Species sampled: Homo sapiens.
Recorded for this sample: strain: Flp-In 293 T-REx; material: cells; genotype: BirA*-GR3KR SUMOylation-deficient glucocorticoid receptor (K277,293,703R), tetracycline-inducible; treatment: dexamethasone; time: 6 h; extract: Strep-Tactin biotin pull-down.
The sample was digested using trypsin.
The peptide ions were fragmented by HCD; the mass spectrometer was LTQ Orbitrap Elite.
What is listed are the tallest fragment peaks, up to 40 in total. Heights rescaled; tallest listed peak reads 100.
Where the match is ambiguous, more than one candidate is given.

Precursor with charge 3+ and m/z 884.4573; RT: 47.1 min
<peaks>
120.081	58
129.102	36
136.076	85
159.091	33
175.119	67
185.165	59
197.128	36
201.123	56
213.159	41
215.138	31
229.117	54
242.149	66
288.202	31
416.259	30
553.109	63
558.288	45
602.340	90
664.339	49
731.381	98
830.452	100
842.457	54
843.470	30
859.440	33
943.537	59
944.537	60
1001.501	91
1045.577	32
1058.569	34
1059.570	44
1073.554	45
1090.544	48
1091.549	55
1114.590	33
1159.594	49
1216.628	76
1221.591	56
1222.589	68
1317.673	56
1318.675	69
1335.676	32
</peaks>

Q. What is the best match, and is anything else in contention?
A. LQVEH(cam)PVTEMITGTDLVEWQLR, probability 0.85 / something unlisted, probability 0.15

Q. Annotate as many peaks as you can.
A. immonium W at 159.091; y1 at 175.119; int LV-CO at 185.165; int PV at 197.128; int VT at 201.123; int LV at 213.159; int IT at 215.138; int VE at 229.117; b2 at 242.149; y2 at 288.202; y3 at 416.259; y4 at 602.340; b5 at 664.339; y5 at 731.381; y6 at 830.452; b7-H2O at 842.457; y7 at 943.537; y7 isotope at 944.537; y8 at 1058.569; y8 isotope at 1059.570; b9 at 1090.544; y18 2+ at 1091.549; y10 at 1216.628; b10 at 1221.591; b10 isotope at 1222.589; y11 at 1317.673; y11 isotope at 1318.675

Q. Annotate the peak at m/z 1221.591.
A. The ion b10 gives the peak at m/z 1221.591; it corresponds to the first 10 residues (LQVEHPVTEM), charge 1+.